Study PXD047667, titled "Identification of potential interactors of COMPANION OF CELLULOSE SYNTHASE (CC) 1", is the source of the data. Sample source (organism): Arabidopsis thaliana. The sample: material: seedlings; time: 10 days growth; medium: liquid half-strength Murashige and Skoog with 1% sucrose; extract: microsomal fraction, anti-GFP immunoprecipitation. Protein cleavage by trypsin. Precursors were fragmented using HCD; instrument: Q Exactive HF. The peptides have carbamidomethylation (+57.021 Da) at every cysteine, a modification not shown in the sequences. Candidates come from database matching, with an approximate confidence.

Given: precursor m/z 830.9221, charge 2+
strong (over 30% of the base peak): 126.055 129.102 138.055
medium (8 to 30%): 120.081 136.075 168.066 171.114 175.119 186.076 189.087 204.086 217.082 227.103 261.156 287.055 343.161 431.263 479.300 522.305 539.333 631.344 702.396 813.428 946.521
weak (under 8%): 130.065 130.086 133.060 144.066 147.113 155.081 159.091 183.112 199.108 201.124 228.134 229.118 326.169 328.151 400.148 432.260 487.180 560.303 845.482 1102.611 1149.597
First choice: SELDNGVTTIAEGIGGK
Estimated probability: 0.99
Modified residues: none
Calculated monoisotopic mass: 1659.8315 Da
Mass error: -1.1 ppm
Backbone bonds with an ion: 9 of 16
Fragment ions: 129.102 = y1-H2O, 130.086 = y1-NH3, 147.113 = y1, 189.087 = a2, 217.082 = b2, 228.134 = internal GIG, 261.156 = y3, 343.161 = internal LDN, 431.263 = y5, 560.303 = y6, 631.344 = y7, 845.482 = y9, 946.521 = y10, 1102.611 = y12